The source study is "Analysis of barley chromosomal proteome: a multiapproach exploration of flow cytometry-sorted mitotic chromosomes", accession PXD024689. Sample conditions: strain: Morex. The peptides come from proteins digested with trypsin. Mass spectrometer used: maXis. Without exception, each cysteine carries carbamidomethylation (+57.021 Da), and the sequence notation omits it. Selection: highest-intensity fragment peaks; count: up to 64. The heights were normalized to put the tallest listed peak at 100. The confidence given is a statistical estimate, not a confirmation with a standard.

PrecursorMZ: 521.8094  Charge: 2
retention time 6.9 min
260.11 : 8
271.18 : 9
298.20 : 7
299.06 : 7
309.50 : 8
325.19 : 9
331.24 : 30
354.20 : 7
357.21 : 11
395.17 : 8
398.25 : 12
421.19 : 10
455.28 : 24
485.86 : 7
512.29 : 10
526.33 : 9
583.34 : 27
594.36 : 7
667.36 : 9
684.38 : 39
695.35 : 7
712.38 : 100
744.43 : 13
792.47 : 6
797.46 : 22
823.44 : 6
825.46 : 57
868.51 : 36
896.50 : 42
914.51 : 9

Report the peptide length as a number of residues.
Its length is 10 residues.

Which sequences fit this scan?
- GGAIRQELAK (confident)

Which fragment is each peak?
331.24 y3, 398.25 internal IRQ, 455.28 b5, 583.34 b6, 684.38 a7, 695.35 b7-NH3, 712.38 b7, 744.43 y6, 797.46 a8, 825.46 b8, 868.51 a9, 896.50 b9

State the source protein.
Predicted protein (F2EDB5), residues 118 to 127 (shared; other genes: 1).

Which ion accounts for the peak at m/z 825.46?
The peak at m/z 825.46 belongs to b8, i.e. the first 8 residues (GGAIRQEL), charge 1+.

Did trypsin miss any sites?
Count: 1. Location: after R5.

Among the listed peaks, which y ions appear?
y3 and y6.